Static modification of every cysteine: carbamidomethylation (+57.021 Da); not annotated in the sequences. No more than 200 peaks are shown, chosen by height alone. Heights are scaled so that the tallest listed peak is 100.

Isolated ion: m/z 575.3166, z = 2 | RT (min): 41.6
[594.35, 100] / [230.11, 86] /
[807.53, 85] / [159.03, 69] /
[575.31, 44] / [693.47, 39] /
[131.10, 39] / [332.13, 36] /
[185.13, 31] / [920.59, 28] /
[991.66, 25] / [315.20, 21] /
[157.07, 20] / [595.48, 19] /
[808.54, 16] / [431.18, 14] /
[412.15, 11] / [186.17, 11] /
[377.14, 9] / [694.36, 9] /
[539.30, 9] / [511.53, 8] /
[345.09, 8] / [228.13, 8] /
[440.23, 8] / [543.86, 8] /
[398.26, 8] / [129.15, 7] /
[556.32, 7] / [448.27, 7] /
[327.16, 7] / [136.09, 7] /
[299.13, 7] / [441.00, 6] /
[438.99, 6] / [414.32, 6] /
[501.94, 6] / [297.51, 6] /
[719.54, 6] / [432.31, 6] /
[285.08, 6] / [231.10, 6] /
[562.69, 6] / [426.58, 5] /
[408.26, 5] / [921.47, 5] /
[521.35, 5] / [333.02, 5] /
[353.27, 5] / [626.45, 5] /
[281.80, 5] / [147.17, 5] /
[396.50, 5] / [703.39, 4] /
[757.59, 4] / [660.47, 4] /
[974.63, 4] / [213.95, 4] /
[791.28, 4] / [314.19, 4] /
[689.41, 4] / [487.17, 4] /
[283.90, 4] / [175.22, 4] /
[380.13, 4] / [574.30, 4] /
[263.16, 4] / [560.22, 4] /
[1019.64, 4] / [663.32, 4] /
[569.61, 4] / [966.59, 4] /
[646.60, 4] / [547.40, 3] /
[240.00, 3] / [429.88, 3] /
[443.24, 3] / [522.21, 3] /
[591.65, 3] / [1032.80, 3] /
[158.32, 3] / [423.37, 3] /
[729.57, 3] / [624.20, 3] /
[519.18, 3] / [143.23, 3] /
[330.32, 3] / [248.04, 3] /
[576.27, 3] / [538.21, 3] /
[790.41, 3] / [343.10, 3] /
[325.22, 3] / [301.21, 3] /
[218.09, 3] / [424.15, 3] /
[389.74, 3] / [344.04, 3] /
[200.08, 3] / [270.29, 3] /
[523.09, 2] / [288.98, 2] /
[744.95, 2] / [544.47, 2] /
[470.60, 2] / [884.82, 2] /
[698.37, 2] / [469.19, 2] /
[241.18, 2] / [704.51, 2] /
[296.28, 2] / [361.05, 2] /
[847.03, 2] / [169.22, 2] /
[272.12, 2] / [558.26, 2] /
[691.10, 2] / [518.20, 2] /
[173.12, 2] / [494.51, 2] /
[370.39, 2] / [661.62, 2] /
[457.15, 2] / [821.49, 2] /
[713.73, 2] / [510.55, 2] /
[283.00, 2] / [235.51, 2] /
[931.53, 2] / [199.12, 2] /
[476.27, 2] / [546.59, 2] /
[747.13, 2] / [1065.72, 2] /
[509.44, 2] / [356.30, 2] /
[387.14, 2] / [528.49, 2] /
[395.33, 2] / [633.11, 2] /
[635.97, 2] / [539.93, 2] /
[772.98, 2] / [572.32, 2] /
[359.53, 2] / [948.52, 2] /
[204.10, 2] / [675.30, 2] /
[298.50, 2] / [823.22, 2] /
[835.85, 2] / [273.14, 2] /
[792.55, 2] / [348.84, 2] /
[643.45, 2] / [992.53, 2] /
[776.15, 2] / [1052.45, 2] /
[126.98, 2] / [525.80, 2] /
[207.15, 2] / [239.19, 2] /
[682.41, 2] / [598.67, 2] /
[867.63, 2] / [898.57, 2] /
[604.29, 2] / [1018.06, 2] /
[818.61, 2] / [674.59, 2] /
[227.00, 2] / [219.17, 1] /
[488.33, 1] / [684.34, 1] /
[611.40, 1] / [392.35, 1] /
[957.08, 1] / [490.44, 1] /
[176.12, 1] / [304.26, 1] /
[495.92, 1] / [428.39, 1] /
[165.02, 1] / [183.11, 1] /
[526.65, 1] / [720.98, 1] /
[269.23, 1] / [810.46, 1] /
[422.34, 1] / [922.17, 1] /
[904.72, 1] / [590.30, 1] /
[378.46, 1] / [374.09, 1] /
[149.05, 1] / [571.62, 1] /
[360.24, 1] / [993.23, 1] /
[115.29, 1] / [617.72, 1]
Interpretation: SAALNVYVNAK - 99%
Explained intensity: 50% | Cleavages seen: 9 of 10 | Order not shown by the fragments: S1-A2
Interpreted peaks:
* 131.10 = a_2
* 136.09 = imm(Y)
* 147.17 = y_1
* 159.03 = b_2
* 218.09 = y_2
* 230.11 = b_3
* 315.20 = a_4 or y_3-NH3
* 325.22 = b_4-H2O
* 332.13 = y_3
* 431.18 = y_4
* 440.23 = b_5-NH3
* 539.30 = b_6-NH3
* 556.32 = b_6
* 594.35 = y_5
* 595.48 = y_5 isotope
* 693.47 = y_6
* 694.36 = y_6 isotope
* 807.53 = y_7
* 808.54 = y_7 isotope
* 920.59 = y_8
* 921.47 = y_8 isotope
* 991.66 = y_9
* 992.53 = y_9 isotope

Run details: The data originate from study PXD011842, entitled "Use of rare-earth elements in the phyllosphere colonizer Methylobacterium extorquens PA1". organism=Methylorubrum extorquens PA1. The study examines how rare-earth elements such as La3+ regulate methanol dehydrogenases and other proteins in the phyllosphere bacterium Methylobacterium extorquens PA1. Proteomes of bacteria recovered from Arabidopsis thaliana leaves (in planta) were compared with those of bacteria grown on plates, and La3+-regulated proteins were identified in defined media. Experimental condition: strain: PA1; material: bacterial cells. Proteins were cut into peptides with trypsin. Precursors were fragmented using HCD; instrument: Orbitrap Fusion. Fragment masses are of low resolution, good to about 0.5 m/z.